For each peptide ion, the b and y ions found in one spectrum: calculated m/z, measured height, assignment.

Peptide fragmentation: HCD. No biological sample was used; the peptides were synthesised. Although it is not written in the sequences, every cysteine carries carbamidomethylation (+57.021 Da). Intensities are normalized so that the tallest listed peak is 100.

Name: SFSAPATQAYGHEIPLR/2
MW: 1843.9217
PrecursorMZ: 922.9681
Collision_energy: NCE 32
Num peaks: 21
175.119 4 y1
235.108 20 b2
322.140 16 b3
385.256 42 y3
498.340 12 y4
627.382 9 y5
642.838 13 y11^2
678.357 6 y12^2
726.883 100 y13^2
762.402 16 y14^2
764.441 9 y6
805.918 11 y15^2
821.463 25 y7
984.526 28 y8
1055.563 31 y9
1183.622 18 y10
1284.670 15 y11
1347.596 6 b13
1355.707 8 y12
1452.759 52 y13
1460.680 8 b14

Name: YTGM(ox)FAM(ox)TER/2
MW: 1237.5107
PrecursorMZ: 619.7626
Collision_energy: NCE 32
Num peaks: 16
175.119 31 y1
265.118 28 b2
304.162 10 y2
322.140 17 b3
385.679 6 y6^2
405.209 21 y3
459.196 16 y7^2
469.175 10 b4
487.707 3 y8^2
538.231 12 y9^2
552.245 39 y4
623.282 78 y5
770.350 100 y6
917.386 12 y7
974.407 59 y8
1075.455 17 y9

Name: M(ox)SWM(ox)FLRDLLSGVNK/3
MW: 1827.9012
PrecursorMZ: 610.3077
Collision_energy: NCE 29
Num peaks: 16
147.113 34 y1
235.075 28 b2
261.156 42 y2
417.246 20 y4
421.154 10 b3
501.291 26 y9^2
504.278 66 y5
550.239 17 b8^2
557.833 24 y10^2
606.781 14 b9^2
617.362 41 y6
631.367 54 y11^2
663.323 7 b10^2
704.884 93 y12^2
797.924 100 y13^2
841.440 61 y14^2

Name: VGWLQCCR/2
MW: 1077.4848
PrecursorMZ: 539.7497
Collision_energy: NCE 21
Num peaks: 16
157.097 6 b2
175.119 5 y1
335.150 9 y2
343.176 53 b3
368.665 4 y5^2
456.261 24 b4
461.705 85 y6^2
490.215 32 y7^2
495.180 45 y3
584.319 14 b5
623.239 100 y4
736.323 70 y5
744.350 3 b6
904.380 2 b7
922.402 11 y6
979.424 23 y7

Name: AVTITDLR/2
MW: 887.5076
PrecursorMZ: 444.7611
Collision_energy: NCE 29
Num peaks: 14
171.113 32 b2
175.119 5 y1
252.642 1 y4^2
272.160 10 b3
288.203 67 y2
309.184 1 y5^2
359.708 1 y6^2
385.245 1 b4
403.230 6 y3
409.243 1 y7^2
504.278 52 y4
617.362 24 y5
718.409 100 y6
817.478 1 y7

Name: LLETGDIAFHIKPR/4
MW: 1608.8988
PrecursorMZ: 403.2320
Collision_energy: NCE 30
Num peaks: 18
175.119 10 y1
227.175 25 b2
272.172 19 y2
325.708 79 y5^2
356.218 9 b3
399.243 64 y6^2
400.267 37 y3
434.761 100 y7^2
491.303 22 y8^2
513.351 63 y4
514.287 3 b5
548.817 9 y9^2
577.327 11 y10^2
627.851 9 y11^2
629.314 13 b6
650.410 28 y5
797.478 10 y6
868.515 5 y7

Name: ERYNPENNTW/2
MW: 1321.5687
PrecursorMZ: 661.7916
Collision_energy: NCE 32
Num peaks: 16
205.097 40 y1
286.151 11 b2
306.145 28 y2
330.659 2 b5^2
395.180 4 b6^2
449.214 7 b3
452.201 5 b7^2
509.223 8 b8^2
559.747 12 b9^2
563.257 100 b4
660.310 4 b5
760.326 8 y6
789.353 57 b6
903.396 51 b7
1017.438 50 b8
1118.486 31 b9

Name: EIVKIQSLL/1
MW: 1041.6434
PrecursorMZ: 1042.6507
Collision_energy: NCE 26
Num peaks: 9
243.134 15 b2
342.202 19 b3
470.297 24 b4
583.381 100 b5
701.456 37 y6
711.440 40 b6
798.472 32 b7
800.524 14 y7
911.556 91 b8

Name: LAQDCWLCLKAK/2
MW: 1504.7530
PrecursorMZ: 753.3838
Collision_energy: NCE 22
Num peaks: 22
147.113 10 y1
185.128 12 b2
218.150 30 y2
313.187 12 b3
346.245 16 y3
428.214 24 b4
459.329 7 y4
539.780 8 y8^2
588.245 6 b5
597.294 6 y9^2
619.360 28 y5
661.323 100 y10^2
696.842 55 y11^2
732.444 17 y6
774.324 10 b6
887.408 10 b7
918.523 20 y7
1078.554 34 y8
1160.523 8 b9
1193.581 33 y9
1288.618 13 b10
1359.655 8 b11

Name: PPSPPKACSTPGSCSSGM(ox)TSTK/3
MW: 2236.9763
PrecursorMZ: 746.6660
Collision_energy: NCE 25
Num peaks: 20
248.160 4 y2
282.145 5 b3
476.250 4 b5
512.250 15 b10^2
560.776 3 b11^2
608.253 100 y12^2
632.803 5 b13^2
658.776 7 y13^2
712.818 5 b14^2
727.329 7 y7
814.361 14 y8
930.400 5 y18^2
974.392 12 y9
978.927 9 y19^2
1022.443 13 y20^2
1023.493 37 b10
1061.424 5 y10
1070.969 11 y21^2
1118.445 12 y11
1215.498 40 y12